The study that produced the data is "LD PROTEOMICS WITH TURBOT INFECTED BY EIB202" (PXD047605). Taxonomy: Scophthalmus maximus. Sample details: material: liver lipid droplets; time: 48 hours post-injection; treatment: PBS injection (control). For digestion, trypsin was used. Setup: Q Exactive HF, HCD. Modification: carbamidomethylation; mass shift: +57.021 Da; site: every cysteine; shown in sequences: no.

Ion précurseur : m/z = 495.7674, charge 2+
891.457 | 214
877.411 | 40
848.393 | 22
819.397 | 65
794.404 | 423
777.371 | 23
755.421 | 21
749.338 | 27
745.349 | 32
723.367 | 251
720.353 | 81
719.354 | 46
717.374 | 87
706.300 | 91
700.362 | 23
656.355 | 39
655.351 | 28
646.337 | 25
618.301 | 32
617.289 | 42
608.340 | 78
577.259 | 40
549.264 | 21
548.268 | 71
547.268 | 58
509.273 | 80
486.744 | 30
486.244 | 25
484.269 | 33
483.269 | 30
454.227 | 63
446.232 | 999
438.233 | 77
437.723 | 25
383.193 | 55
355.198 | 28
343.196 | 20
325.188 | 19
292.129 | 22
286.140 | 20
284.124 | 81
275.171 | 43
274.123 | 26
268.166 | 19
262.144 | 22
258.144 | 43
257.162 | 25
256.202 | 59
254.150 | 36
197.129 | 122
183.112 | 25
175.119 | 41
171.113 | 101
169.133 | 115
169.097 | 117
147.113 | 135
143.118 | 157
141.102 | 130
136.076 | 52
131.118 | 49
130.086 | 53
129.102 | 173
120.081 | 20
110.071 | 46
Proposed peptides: {"VPADVAYQK": 0.99}
Formula: C45H71N11O14
Mass error: +2.1 ppm
Explained intensity: 74%
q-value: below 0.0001
Observed mass: 989.520 Da
Order not fixed by the main ion series: none
Peak assignments: y1 = 147.113, y2 = 275.171, y3 = 438.233, y4 = 509.273, y5 = 608.340, y6 = 723.367, y7 = 794.404, y8 = 891.457, y8++ = 446.232, b2 = 197.129, b3 = 268.166, b4 = 383.193, y1-H2O = 129.102, y1-NH3 = 130.086, y2-H2O = 257.162, y2-NH3 = 258.144, y7-NH3 = 777.371, y8-NH3++ = 437.723, a2 = 169.133, a4 = 355.198, int PA-CO = 141.102, int VA-CO = 143.118, int PA = 169.097, int VA = 171.113, int PAD = 284.124, int ADV = 286.140, int YQ = 292.129, int PADVA = 454.227, int PADVAY = 617.289, Imm-Y = 136.076